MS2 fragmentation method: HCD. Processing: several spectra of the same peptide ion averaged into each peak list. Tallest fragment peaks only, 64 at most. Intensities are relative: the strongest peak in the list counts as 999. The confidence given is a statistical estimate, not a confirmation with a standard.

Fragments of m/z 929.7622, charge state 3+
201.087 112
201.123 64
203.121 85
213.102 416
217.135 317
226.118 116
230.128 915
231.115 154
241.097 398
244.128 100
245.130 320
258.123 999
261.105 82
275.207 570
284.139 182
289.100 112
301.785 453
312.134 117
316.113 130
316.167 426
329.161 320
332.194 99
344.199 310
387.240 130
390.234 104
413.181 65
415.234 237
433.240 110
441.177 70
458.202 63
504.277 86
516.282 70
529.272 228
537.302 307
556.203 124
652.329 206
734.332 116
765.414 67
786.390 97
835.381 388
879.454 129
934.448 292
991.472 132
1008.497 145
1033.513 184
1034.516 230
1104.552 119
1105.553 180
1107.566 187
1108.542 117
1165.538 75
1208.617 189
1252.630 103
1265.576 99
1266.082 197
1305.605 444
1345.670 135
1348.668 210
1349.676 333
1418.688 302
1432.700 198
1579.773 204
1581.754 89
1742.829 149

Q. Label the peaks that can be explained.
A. 230.128 (a2) | 258.123 (b2) | 275.207 (y2) | 316.113 (int(AED)) | 329.161 (b3) | 390.234 (y3) | 458.202 (b4) | 537.302 (y4) | 652.329 (y5) | 765.414 (y6) | 879.454 (y7) | 991.472 (y8-NH3) | 1008.497 (y8) | 1107.566 (y9) | 1165.538 (y19++) | 1208.617 (y10) | 1265.576 (y21++) | 1266.082 (y21++ isotope) | 1345.670 (y11) | 1432.700 (y12) | 1579.773 (y13) | 1742.829 (y14)

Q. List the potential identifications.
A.
1. WAAEDMNNLYFSHTVENIDFDKK (very high)

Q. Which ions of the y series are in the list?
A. y2, y3, y4, y5, y6, y7, y8, y9, y10, y11, y12, y13, y14, y19 and y21.

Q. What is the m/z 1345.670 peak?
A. Ion: y11. m/z: 1345.670. Corresponds to the last 11 residues (HTVENIDFDKK), charge 1+.

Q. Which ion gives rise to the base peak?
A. The ion at m/z 258.123 is b2, corresponding to the first 2 residues (WA), charge 1+.

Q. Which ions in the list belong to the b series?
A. b2, b3 and b4.